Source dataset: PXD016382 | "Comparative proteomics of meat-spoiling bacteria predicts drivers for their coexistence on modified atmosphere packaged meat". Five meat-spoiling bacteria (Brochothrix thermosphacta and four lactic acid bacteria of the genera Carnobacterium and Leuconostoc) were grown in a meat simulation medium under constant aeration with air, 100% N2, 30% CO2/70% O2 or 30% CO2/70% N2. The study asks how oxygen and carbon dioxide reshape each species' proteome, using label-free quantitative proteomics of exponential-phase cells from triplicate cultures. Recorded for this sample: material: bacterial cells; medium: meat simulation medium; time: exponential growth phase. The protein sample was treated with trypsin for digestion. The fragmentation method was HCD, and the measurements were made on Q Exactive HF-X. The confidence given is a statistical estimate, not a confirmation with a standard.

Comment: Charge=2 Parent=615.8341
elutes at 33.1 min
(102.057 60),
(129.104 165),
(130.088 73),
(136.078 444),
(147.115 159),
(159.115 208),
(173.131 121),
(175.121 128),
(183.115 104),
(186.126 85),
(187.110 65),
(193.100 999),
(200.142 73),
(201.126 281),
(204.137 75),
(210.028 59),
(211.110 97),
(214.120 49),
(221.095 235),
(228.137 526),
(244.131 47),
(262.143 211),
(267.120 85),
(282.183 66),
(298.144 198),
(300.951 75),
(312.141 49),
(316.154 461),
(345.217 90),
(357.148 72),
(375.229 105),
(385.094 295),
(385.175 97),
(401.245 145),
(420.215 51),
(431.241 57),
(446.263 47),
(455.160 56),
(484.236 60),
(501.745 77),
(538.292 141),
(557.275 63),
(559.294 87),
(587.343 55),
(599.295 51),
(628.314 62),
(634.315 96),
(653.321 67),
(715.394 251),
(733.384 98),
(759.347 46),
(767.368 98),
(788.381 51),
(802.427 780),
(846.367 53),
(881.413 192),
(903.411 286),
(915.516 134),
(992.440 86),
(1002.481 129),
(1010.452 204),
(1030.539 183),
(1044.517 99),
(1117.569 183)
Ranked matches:
1. ISDISVGQQQR 99%
PTMs: none; Backbone bonds with an ion: 7 of 10; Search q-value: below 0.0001; Order taken from the database: V6-Q8
Annotated peaks:
173.131 a2
175.121 y1
183.115 b2-H2O
201.126 b2
244.131 int SVG
298.144 b3-H2O
316.154 b3
431.241 y3
599.295 y5-NH3
715.394 y6
802.427 y7
915.516 y8
1030.539 y9
1117.569 y10
Likely co-fragmented peptide: GYENNDYIDK (2+), giving y1 147.115, b2 221.095, y2 262.143, y3 375.229, y4 538.292, y5 653.321, y6 767.368, y7 881.413, y8 1010.452